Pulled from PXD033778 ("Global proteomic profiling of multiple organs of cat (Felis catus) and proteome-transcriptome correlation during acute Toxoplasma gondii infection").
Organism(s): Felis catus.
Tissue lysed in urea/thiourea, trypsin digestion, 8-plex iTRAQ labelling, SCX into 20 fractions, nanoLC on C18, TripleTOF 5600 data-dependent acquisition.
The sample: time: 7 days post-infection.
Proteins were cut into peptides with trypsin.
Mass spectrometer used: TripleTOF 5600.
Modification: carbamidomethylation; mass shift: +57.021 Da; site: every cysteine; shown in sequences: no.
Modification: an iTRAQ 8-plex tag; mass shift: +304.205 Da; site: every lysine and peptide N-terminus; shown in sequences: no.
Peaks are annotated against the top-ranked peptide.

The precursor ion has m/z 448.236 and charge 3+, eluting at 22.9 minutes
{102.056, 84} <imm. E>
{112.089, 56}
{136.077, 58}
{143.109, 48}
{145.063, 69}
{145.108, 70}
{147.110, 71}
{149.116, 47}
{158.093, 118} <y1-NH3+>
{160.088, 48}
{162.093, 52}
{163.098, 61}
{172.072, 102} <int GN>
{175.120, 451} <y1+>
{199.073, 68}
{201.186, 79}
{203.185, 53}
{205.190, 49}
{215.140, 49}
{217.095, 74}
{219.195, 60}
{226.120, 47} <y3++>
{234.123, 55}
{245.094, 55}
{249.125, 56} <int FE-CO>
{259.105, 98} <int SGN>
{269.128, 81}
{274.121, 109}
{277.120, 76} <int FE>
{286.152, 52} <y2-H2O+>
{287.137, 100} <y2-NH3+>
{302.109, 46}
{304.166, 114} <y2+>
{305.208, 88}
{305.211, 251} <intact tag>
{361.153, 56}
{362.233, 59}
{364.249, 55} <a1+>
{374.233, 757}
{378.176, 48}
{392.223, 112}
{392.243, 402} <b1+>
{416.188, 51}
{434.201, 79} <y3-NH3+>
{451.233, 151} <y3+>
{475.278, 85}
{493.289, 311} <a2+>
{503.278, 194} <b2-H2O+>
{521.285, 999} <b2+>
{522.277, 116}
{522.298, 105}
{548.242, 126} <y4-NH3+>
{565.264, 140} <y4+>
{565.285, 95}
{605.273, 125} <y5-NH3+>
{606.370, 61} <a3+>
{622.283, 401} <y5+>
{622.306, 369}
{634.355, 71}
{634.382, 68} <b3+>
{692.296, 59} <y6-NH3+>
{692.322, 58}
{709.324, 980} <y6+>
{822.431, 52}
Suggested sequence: SELSGNFER
Posterior probability: 99%
Modifications: only the fixed ones; Chemical formula: C50[13C]7H91N16[15N]O20; Theoretical neutral mass: 1341.6831 Da; Matched intensity: 62%; Bond coverage: 8 of 8; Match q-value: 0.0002; Measured neutral mass: 1341.686 Da